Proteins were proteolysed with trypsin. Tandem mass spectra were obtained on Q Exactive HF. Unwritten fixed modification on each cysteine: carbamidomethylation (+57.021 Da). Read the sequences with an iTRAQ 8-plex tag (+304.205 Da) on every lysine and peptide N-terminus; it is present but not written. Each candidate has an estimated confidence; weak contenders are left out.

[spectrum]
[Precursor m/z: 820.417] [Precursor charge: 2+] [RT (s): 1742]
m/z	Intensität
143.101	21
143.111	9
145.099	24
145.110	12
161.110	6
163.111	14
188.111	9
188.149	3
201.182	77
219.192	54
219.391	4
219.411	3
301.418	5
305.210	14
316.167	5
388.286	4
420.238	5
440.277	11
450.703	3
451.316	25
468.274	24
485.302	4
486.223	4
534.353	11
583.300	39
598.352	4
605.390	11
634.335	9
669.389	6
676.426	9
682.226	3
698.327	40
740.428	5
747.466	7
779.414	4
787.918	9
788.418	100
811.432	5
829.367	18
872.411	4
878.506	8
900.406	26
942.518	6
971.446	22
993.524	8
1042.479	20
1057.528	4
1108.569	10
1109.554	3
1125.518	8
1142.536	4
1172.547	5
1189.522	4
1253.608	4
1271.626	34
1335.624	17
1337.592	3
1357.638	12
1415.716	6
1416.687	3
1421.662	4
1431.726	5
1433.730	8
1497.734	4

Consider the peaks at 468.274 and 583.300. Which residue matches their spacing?
The peaks are 115.026 apart, matching aspartate (D) with residue mass 115.027.

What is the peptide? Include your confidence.
- YDDMAAAM[Oxidation]K (99%)

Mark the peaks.
451.316 y1, 598.352 y2, 669.389 y3, 740.428 y4, 1057.528 y7, 1172.547 y8, 468.274 b1, 583.300 b2, 698.327 b3, 829.367 b4, 900.406 b5, 971.446 b6, 1042.479 b7, 1189.522 b8, 534.353 y2-CH4SO, 605.390 y3-CH4SO, 676.426 y4-CH4SO, 747.466 y5-CH4SO, 878.506 y6-CH4SO, 1125.518 b8-CH4SO, 440.277 a1, 872.411 a5, 788.418 parent-CH4SO²⁺, 305.210 intact tag